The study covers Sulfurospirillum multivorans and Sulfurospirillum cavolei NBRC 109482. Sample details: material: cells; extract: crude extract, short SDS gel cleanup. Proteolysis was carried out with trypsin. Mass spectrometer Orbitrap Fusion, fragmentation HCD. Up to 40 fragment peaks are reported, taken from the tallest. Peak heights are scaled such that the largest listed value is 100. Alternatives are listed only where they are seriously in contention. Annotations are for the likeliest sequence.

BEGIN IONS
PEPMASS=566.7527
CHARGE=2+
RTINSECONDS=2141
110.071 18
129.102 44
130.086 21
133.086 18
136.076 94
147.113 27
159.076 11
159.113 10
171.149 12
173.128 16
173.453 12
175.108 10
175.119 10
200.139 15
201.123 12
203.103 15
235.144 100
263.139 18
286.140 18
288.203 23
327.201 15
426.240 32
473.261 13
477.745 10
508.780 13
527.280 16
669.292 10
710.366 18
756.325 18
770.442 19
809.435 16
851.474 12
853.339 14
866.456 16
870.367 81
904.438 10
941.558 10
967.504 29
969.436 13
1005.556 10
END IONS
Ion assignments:
129.102  y(1)-H2O
130.086  y(1)-NH3
136.076  imm(Y)
147.113  y(1)
235.144  a(2)
263.139  b(2)
669.292  y(5)
756.325  y(6)
853.339  y(7)-NH3
870.367  y(7)
969.436  y(8)
Interpretation: YVNSFDEMK (99%)
Elemental formula: C50H73N11O17S | Calculated monoisotopic mass: 1131.4907 Da | Explained intensity: 50% | Bond coverage: 5 of 8 | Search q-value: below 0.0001 | Protein match: Probable dual-specificity RNA methyltransferase RlmN (rlmN, A0AA86AKY9) | Location: 35-43 | Order taken from the database: F5-M8